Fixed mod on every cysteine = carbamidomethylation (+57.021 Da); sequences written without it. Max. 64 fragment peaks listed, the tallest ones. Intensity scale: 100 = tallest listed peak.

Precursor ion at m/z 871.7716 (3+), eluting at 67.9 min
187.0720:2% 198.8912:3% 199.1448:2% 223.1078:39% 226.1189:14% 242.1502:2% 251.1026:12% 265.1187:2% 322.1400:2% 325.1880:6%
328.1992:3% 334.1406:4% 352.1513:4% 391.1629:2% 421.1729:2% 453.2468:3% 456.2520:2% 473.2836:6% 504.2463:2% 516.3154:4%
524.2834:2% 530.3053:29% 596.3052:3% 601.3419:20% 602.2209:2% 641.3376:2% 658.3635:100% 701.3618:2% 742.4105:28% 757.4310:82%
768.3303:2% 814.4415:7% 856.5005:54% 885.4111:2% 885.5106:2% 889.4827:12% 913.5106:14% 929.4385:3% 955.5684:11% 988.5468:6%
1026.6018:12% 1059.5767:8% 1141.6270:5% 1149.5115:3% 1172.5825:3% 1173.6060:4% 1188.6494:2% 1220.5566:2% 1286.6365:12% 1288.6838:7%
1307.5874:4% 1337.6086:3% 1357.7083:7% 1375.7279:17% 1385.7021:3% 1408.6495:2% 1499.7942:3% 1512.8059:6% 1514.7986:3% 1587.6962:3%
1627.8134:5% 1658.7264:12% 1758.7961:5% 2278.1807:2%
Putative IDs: {"SYTSGYTIIDHSFDAVVVGAGGAGLR": "99%"}
Modifications: none | Formula: C116H177N31O38 | Calculated mass: 2612.2871 Da | Share of listed intensity explained: 71% | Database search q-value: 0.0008 | Species: Schistosoma mansoni | Termini: one end was not made by the enzyme
Peak identities: 187.0720 (int(DA)) | 199.1448 (int(VV)) | 223.1078 (a2) | 242.1502 (int(AGL)) | 251.1026 (b2) | 265.1187 (int(YT)) | 322.1400 (int(GYT)) | 328.1992 (y3-NH3) | 334.1406 (b3-H2O) | 352.1513 (b3) | 421.1729 (b4-H2O) | 456.2520 (y5-NH3) | 473.2836 (y5) | 530.3053 (y6) | 601.3419 (y7) | 641.3376 (y8-NH3) | 658.3635 (y8) | 757.4310 (y9) | 856.5005 (y10) | 955.5684 (y11) | 1026.6018 (y12) | 1141.6270 (y13) | 1220.5566 (b11-H2O) | 1307.5874 (b12-H2O) | 1375.7279 (y15) | 1512.8059 (y16) | 1587.6962 (b14) | 1627.8134 (y17) | 1658.7264 (b15)

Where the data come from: The sample is from Schistosoma mansoni. Experimental condition: material: esophageal fragment; time: adult, 45 days after mouse infection. Digest: trypsin.